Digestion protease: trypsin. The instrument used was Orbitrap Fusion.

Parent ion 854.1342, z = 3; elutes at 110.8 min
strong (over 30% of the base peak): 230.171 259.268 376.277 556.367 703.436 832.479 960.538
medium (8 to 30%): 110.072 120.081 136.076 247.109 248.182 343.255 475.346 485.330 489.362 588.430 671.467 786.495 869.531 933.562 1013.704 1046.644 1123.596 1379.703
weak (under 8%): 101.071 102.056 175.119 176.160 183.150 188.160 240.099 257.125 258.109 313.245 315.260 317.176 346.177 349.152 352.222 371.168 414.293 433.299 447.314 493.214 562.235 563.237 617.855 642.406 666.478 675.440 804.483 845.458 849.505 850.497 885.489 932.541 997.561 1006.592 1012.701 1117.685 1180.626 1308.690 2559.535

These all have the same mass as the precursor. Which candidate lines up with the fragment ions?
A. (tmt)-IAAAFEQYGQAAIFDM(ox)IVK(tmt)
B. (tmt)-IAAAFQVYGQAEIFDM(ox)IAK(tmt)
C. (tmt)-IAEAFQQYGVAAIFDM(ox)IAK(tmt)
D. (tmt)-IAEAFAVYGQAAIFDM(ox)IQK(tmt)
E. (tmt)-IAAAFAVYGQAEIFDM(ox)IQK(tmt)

(tmt)-IAAAFEQYGQAAIFDM(ox)IVK(tmt), listed as A.

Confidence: almost certain, 99%
Peaks accounted for: {"immonium Q": 101.071, "immonium E": 102.056, "immonium F": 120.081, "immonium Y": 136.076, "tag ion": 230.171, "internal EQ-H2O": 240.099, "internal GQA": 257.125, "internal EQ": 258.109, "a1": 315.260, "b1": 343.255, "internal QYG": 349.152, "y1": 376.277, "b2": 414.293, "y2": 475.346, "b3": 485.330, "b4": 556.367, "y3": 588.430, "y9-H2O^2+": 617.855, "y4-CH4SO": 671.467, "a5": 675.440, "b5": 703.436, "y5-CH4SO": 786.495, "a6": 804.483, "b6": 832.479, "y5": 850.497, "a7": 932.541, "y6-CH4SO": 933.562, "b7": 960.538, "y6": 997.561, "y7-CH4SO": 1046.644, "y8-CH4SO": 1117.685, "b8": 1123.596, "b9": 1180.626, "b10": 1308.690}